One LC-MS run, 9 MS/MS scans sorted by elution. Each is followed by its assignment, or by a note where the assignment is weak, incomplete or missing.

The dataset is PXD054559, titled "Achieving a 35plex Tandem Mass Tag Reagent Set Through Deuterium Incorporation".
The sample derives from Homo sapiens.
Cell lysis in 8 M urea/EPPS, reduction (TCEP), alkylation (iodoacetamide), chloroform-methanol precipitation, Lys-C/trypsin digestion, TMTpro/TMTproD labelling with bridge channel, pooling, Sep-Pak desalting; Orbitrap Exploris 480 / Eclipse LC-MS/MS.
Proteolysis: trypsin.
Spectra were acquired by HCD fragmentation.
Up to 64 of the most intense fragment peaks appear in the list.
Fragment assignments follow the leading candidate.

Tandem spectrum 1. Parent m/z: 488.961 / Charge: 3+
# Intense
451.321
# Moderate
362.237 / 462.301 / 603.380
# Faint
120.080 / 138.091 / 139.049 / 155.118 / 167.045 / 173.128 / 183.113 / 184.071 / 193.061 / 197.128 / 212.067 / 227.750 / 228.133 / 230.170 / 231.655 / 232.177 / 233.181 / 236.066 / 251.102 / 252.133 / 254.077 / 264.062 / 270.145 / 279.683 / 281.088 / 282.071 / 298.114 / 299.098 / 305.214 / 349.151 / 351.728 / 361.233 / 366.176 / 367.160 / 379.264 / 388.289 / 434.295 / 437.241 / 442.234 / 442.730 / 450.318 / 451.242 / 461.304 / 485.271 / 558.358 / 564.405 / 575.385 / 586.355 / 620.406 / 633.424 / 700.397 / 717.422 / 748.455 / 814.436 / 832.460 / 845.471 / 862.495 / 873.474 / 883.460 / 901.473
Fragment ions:
451.321 → y1
564.405 → y2
748.455 → y4
862.495 → y5
362.237 → b1
603.380 → b3
717.422 → b4
814.436 → b5
901.473 → b6
434.295 → y1-NH3
633.424 → y3-H2O
845.471 → y5-NH3
586.355 → b3-NH3
700.397 → b4-NH3
883.460 → b6-H2O
462.301 → a2
575.385 → a3
873.474 → a6
184.071 → NN(-17.03)-CO internal
212.067 → NN(-17.03) internal
228.133 → IN internal
281.088 → NN(-17.03)S-H2O internal
299.098 → NN(-17.03)S internal
305.214 → tag ion
Suggested sequence: (+304.21)-GQINN(-17.03)SIK(+304.21) - 70%; (+304.21)-GQIN(-17.03)NSIK(+304.21) - 5%
Localization is not certain.

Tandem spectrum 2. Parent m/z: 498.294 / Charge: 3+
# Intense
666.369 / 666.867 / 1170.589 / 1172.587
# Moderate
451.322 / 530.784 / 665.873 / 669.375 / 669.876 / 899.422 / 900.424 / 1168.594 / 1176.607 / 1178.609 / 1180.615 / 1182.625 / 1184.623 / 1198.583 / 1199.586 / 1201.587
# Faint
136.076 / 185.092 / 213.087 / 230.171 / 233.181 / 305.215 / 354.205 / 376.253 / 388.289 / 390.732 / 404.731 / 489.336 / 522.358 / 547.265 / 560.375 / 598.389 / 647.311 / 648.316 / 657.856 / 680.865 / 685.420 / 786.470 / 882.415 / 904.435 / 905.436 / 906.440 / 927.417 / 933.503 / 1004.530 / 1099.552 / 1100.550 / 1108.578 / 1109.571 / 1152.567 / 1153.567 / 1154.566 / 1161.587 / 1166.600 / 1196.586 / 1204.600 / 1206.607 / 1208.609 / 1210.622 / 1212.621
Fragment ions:
451.322 → y1
522.358 → y2
685.420 → y3
933.503 → y5
1004.530 → y6
376.253 → b1
489.336 → b2
560.375 → b3
136.076 → Imm-Y
305.215 → tag ion
Suggested sequence: (+304.21)-ALAPEYAK(+304.21) plus a sodium ion in place of a proton (+21.982 Da), site not determined - 40%

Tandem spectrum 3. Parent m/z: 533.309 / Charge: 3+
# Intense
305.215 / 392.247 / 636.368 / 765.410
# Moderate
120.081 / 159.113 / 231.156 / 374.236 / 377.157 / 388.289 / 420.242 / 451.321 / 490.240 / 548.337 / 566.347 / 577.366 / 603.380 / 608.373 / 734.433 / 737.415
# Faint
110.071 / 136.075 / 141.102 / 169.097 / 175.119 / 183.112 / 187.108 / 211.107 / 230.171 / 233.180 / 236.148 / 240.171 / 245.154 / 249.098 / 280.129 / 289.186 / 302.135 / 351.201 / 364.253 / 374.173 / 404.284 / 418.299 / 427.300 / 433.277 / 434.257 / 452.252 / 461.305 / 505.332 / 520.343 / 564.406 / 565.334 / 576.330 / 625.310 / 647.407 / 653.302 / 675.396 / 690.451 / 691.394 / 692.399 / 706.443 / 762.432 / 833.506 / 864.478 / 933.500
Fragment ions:
451.321 → y1
566.347 → y2
734.433 → y4
833.506 → y5
392.247 → b1
636.368 → b3
765.410 → b4
864.478 → b5
933.500 → b6
548.337 → y2-H2O
647.407 → y3-H2O
364.253 → a1
461.305 → a2
608.373 → a3
737.415 → a4
141.102 → VS(-18.01)-CO internal
169.097 → VS(-18.01) internal
374.173 → PFE internal
120.081 → Imm-F
305.215 → tag ion
Suggested sequence: (+304.21)-SPFEVS(-18.01)VDK(+304.21) - 45%; (+304.21)-SPFEVSVD(-18.01)K(+304.21) - 40%
Localization is not certain.
From protein: Filamin-B (FLNB, O75369)

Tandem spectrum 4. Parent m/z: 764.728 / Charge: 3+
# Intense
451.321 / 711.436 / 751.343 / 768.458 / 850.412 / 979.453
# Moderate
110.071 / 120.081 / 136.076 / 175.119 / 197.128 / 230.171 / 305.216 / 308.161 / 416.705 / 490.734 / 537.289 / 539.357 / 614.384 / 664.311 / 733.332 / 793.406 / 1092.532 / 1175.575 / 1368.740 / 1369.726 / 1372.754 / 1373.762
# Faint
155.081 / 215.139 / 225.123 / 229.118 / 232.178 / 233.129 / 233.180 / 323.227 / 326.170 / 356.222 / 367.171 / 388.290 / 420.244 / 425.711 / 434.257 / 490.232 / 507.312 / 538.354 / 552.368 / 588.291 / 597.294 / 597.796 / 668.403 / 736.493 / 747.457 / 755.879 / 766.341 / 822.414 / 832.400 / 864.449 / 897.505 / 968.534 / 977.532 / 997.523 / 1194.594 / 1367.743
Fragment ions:
451.321 → y1
614.384 → y2
711.436 → y3
356.222 → y3^2
768.458 → y4
897.505 → y5
968.534 → y6
420.244 → b1
664.311 → b3
751.343 → b4
850.412 → b5
979.453 → b6
1092.532 → b7
733.332 → b4-H2O
832.400 → b5-H2O
1175.575 → b8-H2O
822.414 → a5
155.081 → GP internal
197.128 → LT-H2O internal
215.139 → LT internal
229.118 → VE internal
136.076 → Imm-Y
305.216 → tag ion
Suggested sequence: (+304.21)-DEN(+0.98)SVELTMAEGPYK(+304.21) - 98%
From protein: Neutral alpha-glucosidase AB (GANAB, Q14697)

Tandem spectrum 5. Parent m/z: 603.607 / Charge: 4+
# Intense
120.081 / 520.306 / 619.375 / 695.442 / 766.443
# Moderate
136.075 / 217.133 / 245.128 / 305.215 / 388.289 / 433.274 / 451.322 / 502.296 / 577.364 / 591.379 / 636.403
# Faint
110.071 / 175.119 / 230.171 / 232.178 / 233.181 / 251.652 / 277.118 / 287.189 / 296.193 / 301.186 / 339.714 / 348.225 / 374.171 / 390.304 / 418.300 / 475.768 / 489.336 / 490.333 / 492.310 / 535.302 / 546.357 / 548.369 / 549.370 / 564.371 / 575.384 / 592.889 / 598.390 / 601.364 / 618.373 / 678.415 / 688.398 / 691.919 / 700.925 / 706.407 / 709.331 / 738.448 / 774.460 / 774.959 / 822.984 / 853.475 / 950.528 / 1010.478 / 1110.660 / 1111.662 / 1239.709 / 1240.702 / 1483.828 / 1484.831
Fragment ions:
451.322 → y1
598.390 → y2
695.442 → y3
348.225 → y3^2
564.371 → y4^2
592.889 → y5^2
636.403 → y6^2
700.925 → y7^2
774.460 → y8^2
822.984 → y9^2
433.274 → b1
520.306 → b2
619.375 → b3
766.443 → b4
678.415 → y3-NH3
339.714 → y3-NH3^2
691.919 → y7-H2O^2
502.296 → b2-H2O
601.364 → b3-H2O
492.310 → a2
591.379 → a3
738.448 → a4
217.133 → FP-CO internal
245.128 → FP internal
277.118 → FE internal
374.171 → PFE internal
490.333 → GK(+304.21) internal
577.364 → SGK(+304.21) internal
706.407 → ESGK(+304.21) internal
950.528 → PFESGK(+304.21) internal
120.081 → Imm-F
305.215 → tag ion
774.959 → y8^2 iso1
Suggested sequence: (+304.21)-QSVFPFESGK(+304.21)PFK(+304.21) selected as M+1 - 99%
From protein: Galectin-3 (LGALS3, P17931)

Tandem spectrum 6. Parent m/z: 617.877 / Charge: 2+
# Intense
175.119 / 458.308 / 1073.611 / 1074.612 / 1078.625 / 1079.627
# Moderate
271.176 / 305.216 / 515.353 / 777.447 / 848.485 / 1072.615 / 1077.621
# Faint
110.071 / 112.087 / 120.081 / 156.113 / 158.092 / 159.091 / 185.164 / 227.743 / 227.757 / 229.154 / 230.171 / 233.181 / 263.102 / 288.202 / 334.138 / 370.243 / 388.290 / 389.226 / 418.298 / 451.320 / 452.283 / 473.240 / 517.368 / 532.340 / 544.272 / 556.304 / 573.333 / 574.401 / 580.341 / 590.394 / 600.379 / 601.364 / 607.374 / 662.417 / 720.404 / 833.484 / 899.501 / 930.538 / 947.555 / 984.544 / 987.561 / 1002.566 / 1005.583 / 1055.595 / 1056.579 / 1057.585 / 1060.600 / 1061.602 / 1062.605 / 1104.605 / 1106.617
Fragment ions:
175.119 → y1
288.202 → y2
458.308 → y4
573.333 → y5
720.404 → y6
833.484 → y7
515.353 → b2
662.417 → b3
777.447 → b4
848.485 → b5
947.555 → b6
158.092 → y1-NH3
271.176 → y2-NH3
370.243 → y3-NH3
556.304 → y5-NH3
334.138 → FDA internal
112.087 → Imm-R-NH3
120.081 → Imm-F
305.216 → tag ion
Suggested sequence: (+304.21)-PLFDAVIR - 99%
From protein: Protein timeless homolog (TIMELESS, Q9UNS1)

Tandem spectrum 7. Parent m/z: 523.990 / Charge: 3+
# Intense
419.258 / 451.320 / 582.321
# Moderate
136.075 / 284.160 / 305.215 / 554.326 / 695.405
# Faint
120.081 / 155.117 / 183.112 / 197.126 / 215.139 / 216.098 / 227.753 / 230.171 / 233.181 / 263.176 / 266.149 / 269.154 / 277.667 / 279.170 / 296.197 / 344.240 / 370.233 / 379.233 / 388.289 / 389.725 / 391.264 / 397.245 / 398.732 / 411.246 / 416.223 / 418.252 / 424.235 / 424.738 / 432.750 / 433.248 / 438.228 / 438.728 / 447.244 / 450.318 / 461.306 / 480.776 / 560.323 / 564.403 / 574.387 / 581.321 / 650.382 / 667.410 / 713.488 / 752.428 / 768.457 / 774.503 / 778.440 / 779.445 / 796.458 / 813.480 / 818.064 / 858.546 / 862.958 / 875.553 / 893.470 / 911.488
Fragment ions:
451.320 → y1
564.403 → y2
774.503 → y4
875.553 → y5
419.258 → b1
582.321 → b2
695.405 → b3
796.458 → b4
893.470 → b5
778.440 → b4-H2O
391.264 → a1
554.326 → a2
667.410 → a3
768.457 → a4
197.126 → LT-H2O internal
215.139 → LT internal
136.075 → Imm-Y
305.215 → tag ion
Suggested sequence: (+304.21)-NYLTN(-17.03)LLK(+304.21) - 75%

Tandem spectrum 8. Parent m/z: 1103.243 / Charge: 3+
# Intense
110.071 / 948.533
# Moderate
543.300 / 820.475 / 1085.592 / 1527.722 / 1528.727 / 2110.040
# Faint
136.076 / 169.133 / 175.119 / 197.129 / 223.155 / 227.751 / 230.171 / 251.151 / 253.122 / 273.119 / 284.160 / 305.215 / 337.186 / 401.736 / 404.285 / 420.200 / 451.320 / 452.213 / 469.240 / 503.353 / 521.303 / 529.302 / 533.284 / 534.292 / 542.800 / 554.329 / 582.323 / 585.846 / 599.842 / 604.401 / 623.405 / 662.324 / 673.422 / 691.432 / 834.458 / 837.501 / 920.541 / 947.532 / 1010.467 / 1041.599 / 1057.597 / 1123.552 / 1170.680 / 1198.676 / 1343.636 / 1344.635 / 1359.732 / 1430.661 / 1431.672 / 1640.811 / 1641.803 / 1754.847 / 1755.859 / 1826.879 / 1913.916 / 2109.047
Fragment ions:
175.119 → y1
420.200 → y4
533.284 → y5
662.324 → y6
1010.467 → y9
1123.552 → y10
1343.636 → y12
1430.661 → y13
1527.722 → y14
1640.811 → y15
1755.859 → y16
1826.879 → y17
1913.916 → y18
2110.040 → y20
404.285 → b1
503.353 → b2
604.401 → b3
691.432 → b4
820.475 → b5
948.533 → b6
1085.592 → b7
543.300 → b7^2
1198.676 → b8
599.842 → b8^2
834.458 → b13^2
673.422 → b4-H2O
534.292 → b7-H2O^2
920.541 → a6
1057.597 → a7
1170.680 → a8
169.133 → PV-CO internal
197.129 → PV internal
223.155 → HI-CO internal
251.151 → HI internal
284.160 → PVS internal
110.071 → Imm-H
136.076 → Imm-Y
305.215 → tag ion
1344.635 → y12 iso1
1431.672 → y13 iso1
1528.727 → y14 iso1
1641.803 → y15 iso1
Suggested sequence: (+304.21)-VVTSEQHIPVSAN(+0.98)LPSGYLGYQELGMGR - 80%; (+304.21)-VVTSEQHIPVSANLPSGYLGYQELGMGR selected as M+1 - 10%
The 1 Da shift has two readings: isotope or deamidation.
From protein: Dedicator of cytokinesis protein 9 (DOCK9, Q9BZ29)

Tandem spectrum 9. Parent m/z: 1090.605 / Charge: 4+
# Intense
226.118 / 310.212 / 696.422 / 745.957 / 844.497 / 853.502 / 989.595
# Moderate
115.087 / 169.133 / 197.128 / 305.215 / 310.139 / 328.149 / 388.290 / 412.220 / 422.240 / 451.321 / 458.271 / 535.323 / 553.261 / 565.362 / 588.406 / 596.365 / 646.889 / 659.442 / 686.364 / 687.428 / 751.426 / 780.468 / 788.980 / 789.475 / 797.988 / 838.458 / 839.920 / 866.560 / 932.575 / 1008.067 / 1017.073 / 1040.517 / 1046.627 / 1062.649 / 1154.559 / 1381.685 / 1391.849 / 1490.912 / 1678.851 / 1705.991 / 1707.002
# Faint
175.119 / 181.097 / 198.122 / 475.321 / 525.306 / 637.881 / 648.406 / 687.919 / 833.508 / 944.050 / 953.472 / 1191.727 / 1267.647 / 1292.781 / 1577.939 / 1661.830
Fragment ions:
451.321 → y1
565.362 → y2
751.426 → y4
838.458 → y5
1040.517 → y7
1154.559 → y8
1267.647 → y9
1381.685 → y10
1678.851 → y13
866.560 → b2
1191.727 → b5
596.365 → b5^2
1292.781 → b6
646.889 → b6^2
1391.849 → b7
696.422 → b7^2
1490.912 → b8
745.957 → b8^2
1577.939 → b9
789.475 → b9^2
1705.991 → b10
853.502 → b10^2
1017.073 → b13^2
1661.830 → y13-NH3
637.881 → b6-H2O^2
780.468 → b9-H2O^2
844.497 → b10-H2O^2
1008.067 → b13-H2O^2
169.133 → PV-CO internal
197.128 → PV internal
198.122 → QP-CO internal
226.118 → QP internal
310.139 → PTE-H2O internal
310.212 → PVL internal
328.149 → PTE internal
412.220 → VSQP internal
422.240 → PQPV internal
525.306 → PSINI internal
535.323 → PQPVL internal
553.261 → PTEPQ internal
648.406 → PQPVLI internal
305.215 → tag ion
1707.002 → b10 iso1
Suggested sequence: (+304.21)-K(+304.21)EPEVTVVSQPTEPQPVLIPSININSDSGENK(+304.21) selected as M+1 - 98%
From protein: STE20-like serine/threonine-protein kinase (SLK, Q9H2G2)